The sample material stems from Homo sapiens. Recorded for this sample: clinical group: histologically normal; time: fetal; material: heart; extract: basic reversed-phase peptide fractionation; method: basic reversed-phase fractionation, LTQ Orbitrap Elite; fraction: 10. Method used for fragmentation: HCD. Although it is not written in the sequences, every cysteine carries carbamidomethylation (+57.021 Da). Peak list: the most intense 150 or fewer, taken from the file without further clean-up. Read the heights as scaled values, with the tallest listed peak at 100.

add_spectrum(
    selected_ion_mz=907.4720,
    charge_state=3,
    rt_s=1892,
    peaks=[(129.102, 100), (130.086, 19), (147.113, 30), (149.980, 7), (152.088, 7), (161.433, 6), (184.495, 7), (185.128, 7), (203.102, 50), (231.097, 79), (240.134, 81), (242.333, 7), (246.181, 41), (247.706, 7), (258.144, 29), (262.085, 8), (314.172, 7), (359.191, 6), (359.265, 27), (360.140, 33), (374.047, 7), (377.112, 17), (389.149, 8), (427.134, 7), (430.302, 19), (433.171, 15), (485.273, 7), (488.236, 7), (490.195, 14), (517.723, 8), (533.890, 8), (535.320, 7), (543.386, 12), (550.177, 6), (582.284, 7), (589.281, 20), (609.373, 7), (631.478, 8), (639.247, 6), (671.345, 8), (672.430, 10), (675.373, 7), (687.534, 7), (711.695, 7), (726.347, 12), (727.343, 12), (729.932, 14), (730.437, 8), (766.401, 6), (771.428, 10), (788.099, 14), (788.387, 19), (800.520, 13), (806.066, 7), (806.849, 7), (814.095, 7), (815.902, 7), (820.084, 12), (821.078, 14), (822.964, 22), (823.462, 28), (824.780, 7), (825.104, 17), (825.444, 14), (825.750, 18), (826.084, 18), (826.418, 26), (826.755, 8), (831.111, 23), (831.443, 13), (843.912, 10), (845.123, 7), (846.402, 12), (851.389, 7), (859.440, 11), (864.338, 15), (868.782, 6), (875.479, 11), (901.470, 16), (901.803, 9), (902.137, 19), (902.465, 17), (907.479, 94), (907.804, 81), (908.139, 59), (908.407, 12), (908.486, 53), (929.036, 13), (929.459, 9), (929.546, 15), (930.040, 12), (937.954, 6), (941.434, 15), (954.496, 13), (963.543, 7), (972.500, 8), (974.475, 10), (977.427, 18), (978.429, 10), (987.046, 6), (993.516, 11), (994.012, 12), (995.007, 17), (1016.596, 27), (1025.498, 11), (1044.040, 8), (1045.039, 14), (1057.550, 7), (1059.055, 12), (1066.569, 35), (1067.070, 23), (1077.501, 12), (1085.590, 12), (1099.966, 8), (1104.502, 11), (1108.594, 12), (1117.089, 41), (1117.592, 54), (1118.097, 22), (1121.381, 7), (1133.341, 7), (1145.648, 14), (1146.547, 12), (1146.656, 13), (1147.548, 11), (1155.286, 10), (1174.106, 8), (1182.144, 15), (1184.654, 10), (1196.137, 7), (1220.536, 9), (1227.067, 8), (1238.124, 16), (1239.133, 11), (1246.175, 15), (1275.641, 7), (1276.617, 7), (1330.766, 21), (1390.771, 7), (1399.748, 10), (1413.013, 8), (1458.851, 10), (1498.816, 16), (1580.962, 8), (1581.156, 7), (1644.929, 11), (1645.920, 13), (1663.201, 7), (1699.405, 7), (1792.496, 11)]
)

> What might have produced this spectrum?
TEEKTCDLVGEKGKESEKELALVK
Estimated confidence: 99%

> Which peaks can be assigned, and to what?
129.102 is y_1-H2O | 130.086 is y_1-NH3 | 147.113 is y_1 | 185.128 is internal LA | 203.102 is a_2 | 231.097 is b_2 | 240.134 is internal EK-H2O | 246.181 is y_2 | 258.144 is internal EK | 262.085 is internal TC | 314.172 is internal ELA | 359.191 is internal EKT | 359.265 is y_3 | 360.140 is b_3 | 377.112 is internal TCD | 389.149 is internal CDL | 430.302 is y_4 | 488.236 is b_4 | 490.195 is internal TCDL | 543.386 is y_5 | 589.281 is b_5 | 672.430 is y_6 | 729.932 is y_13^2+ | 730.437 is y_13^2+ isotope | 788.387 is b_14^2+ | 800.520 is y_7 | 822.964 is y_15^2+ | 823.462 is y_15^2+ isotope | 843.912 is b_15-H2O^2+ | 864.338 is b_7 | 901.470 is prec-H2O^3+ | 901.803 is prec-H2O^3+ isotope | 902.137 is prec-H2O^3+ 2nd isotope | 902.465 is prec-H2O^3+ 3rd isotope | 929.036 is y_17^2+ | 977.427 is b_8 | 978.429 is b_8 isotope | 1016.596 is y_9 | 1057.550 is y_19-H2O^2+ | 1066.569 is y_19^2+ | 1067.070 is y_19^2+ isotope | 1117.089 is y_20^2+ | 1117.592 is y_20^2+ isotope | 1118.097 is y_20^2+ 2nd isotope | 1145.648 is y_10 | 1146.656 is y_10 isotope | 1238.124 is b_22^2+ | 1330.766 is y_12 | 1458.851 is y_13 | 1644.929 is y_15 | 1645.920 is y_15 isotope

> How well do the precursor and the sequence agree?
The expected m/z is 907.4723, making the error -0.3 ppm.

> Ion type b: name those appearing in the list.
b2, b3, b4, b5, b7, b8, b14 and b22.

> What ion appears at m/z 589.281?
m/z 589.281 is labelled b_5, which refers to the first 5 residues (TEEKT), charge 1+.